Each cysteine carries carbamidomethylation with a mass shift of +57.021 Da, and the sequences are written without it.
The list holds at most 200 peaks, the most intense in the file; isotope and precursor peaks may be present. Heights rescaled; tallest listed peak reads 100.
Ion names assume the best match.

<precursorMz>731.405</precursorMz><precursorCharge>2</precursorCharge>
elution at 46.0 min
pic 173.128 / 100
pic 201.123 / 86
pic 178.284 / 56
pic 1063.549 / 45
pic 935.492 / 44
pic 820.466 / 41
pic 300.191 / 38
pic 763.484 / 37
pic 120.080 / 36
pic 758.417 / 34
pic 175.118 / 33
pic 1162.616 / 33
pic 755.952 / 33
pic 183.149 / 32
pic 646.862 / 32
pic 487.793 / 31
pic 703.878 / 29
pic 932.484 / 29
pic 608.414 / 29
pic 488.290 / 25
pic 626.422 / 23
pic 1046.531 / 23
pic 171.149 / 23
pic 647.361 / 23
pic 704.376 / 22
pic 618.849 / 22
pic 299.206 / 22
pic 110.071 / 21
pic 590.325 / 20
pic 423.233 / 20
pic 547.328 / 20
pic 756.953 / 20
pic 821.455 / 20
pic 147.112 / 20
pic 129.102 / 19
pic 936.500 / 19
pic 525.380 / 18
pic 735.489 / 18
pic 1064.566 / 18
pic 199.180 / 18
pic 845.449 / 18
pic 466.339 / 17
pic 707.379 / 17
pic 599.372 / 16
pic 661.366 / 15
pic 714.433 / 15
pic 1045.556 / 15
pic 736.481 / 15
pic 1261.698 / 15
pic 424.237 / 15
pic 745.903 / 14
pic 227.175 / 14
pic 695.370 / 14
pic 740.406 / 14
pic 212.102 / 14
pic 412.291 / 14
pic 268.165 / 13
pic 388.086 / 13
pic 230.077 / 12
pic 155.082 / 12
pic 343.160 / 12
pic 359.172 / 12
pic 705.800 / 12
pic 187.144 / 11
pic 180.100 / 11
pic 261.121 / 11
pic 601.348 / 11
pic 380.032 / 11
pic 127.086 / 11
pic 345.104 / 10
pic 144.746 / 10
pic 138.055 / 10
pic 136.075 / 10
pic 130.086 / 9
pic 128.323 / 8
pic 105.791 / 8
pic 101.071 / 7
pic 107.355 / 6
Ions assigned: y1 at 175.118 | y3 at 423.233 | y6 at 707.379 | y7 at 820.466 | y8 at 935.492 | y9 at 1063.549 | y10 at 1162.616 | y11 at 1261.698 | b2 at 201.123 | b3 at 300.191 | y9-17 at 1046.531 | a2 at 173.128 | VQD internal at 343.160 | immonium Q at 101.071 | immonium F at 120.080 | y8 iso1 at 936.500
Rank 1: TVVVQDLGNIFTR
Assignment confidence: firm, 99%
Modified residues: none; Elemental formula: C65H108N18O20; Calculated mass: 1460.7987 Da; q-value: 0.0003; Protein match: Lysosomal protective protein (CTSA, P10619); Position in protein: 295-307; Observed mass: 1460.795 Da; Cleavage: one end was not made by the enzyme; Residues the ladder does not order: T1-V2, G8-I10, F11-T12

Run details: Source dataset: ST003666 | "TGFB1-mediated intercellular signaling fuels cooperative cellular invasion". Derived from Homo sapiens. The sample: material: conditioned medium; strain: follower subpopulation. Digestion was done with trypsin. Note that the data were acquired on Thermo Orbitrap Fusion Lumos Tribrid with HCD fragmentation.